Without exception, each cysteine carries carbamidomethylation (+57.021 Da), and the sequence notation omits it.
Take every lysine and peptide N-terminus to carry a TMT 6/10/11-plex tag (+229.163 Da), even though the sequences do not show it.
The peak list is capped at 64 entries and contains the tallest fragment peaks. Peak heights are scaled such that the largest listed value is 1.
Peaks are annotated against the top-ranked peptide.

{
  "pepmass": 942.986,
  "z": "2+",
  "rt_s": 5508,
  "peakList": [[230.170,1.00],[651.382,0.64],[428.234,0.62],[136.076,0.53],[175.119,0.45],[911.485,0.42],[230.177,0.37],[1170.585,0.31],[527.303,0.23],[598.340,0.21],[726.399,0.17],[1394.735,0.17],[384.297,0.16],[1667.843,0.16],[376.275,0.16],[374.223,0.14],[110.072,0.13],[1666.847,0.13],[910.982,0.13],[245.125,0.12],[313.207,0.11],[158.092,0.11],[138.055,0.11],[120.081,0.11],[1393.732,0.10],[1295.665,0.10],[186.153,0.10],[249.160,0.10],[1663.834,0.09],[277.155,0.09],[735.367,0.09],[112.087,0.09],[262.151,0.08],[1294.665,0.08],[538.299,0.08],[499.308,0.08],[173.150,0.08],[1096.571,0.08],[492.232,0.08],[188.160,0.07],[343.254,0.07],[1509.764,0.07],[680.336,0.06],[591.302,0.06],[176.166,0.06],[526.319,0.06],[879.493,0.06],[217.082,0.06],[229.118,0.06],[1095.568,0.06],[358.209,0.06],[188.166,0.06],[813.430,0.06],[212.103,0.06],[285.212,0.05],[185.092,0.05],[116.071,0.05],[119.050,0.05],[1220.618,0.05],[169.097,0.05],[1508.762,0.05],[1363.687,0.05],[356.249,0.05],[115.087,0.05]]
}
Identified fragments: y1 = 175.119; y2 = 262.151; y4 = 538.299; y5 = 651.382; y7 = 879.493; y9 = 1095.568; y11 = 1294.665; y12 = 1393.732; y13 = 1508.762; b2 = 492.232; b3 = 591.302; y1-NH3 = 158.092; y2-NH3 = 245.125; y3-NH3 = 358.209; b2-CH4SO = 428.234; b3-CH4SO = 527.303; b4-CH4SO = 598.340; b5-CH4SO = 726.399; b6-CH4SO = 813.430; b9-CH4SO = 1170.585; precursor-CH4SO++ = 910.982; immonium R-NH3 = 112.087; immonium Y = 136.076; cleaved tag = 230.170; y9 iso1 = 1096.571; y11 iso1 = 1295.665; y12 iso1 = 1394.735; y13 iso1 = 1509.764
Best candidate: M(ox)DVAQSELDIYLSR, probability 0.99
Chemical formula: C78[13C]4H134N19[15N]O28S
Calculated mass: 1883.9502 Da
Explained intensity: 61%
Bonds covered: 9 of 13
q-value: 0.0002
Species: Homo sapiens
Observed mass: 1883.957 Da

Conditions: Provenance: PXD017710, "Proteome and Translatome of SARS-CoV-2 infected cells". Organism: Homo sapiens. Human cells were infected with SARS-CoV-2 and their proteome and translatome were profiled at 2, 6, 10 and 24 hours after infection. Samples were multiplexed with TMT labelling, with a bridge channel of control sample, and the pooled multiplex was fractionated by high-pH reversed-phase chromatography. Experimental condition: run type: fraction series; material: cells; fraction: 3. The digesting enzyme was trypsin. The mass spectrometer used was Q Exactive HF, with HCD as the fragmentation method.